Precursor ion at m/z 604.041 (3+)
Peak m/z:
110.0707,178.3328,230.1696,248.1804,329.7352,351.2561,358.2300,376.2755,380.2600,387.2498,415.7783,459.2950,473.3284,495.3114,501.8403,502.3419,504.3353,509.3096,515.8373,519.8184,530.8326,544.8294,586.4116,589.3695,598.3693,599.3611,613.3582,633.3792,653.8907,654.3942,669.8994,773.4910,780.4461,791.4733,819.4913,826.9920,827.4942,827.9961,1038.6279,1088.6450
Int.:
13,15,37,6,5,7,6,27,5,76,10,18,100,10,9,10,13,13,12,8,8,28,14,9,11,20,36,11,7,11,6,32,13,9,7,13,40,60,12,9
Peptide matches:
1) [TMT6plex]-AK[TMT6plex]TASLFEQK[TMT6plex] | 99%
Chemical formula: C74[13C]12H143N16[15N]3O22 | Calculated mass: 1809.0969 Da | Share of listed intensity explained: 24% | Bond coverage: 8 of 9 | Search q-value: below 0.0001 | Protein's organism: Homo sapiens | Precursor neutral mass: 1809.101 Da
Identified fragments: 230.1696: whole tag | 329.7352: b2^2 | 376.2755: y1 | 380.2600: b3^2 | 415.7783: b4^2 | 459.2950: b5^2 | 504.3353: y2 | 515.8373: b6^2 | 589.3695: b7^2 | 598.3693: p-NH3^3 | 633.3792: y3 | 653.8907: b8^2 | 780.4461: y4

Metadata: The material is from Homo sapiens. Sample conditions: material: cultured cells. The protease here was trypsin. Acquisition: HCD on Orbitrap Fusion Lumos.